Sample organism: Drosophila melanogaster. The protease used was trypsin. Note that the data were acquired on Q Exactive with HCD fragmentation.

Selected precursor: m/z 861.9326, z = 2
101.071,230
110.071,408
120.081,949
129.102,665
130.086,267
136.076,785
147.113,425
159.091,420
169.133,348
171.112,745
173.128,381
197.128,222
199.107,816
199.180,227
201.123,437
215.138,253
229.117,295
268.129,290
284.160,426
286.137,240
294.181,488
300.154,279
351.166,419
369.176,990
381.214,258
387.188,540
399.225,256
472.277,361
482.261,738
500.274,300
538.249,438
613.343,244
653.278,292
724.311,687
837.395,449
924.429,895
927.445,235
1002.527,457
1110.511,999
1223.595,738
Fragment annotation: 147.113 [y(1)], 294.181 [y(2)], 538.249 [y(4)], 653.278 [y(5)], 724.311 [y(6)], 837.395 [y(7)], 924.429 [y(8)], 1110.511 [y(9)], 1223.595 [y(10)], 199.107 [b(2)], 300.154 [b(3)], 387.188 [b(4)], 500.274 [b(5)], 129.102 [y(1)-18], 130.086 [y(1)-17], 369.176 [b(4)-18], 482.261 [b(5)-18], 171.112 [a(2)], 472.277 [a(5)], 173.128 [internal SI-28], 201.123 [internal SI], 268.129 [internal PTS-18], 286.137 [internal PTS], 399.225 [internal PTSI], 120.081 [immonium F], 159.091 [immonium W]
Sequence: TPTSILWSIADDEFK
Confidence: 99%
Chemical formula: C79H119N17O26
Explained intensity: 75%
Cleavages seen: 12 of 14
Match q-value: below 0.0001
Protein's organism: Drosophila melanogaster
Residues the ladder does not order: T1-P2, D12-E13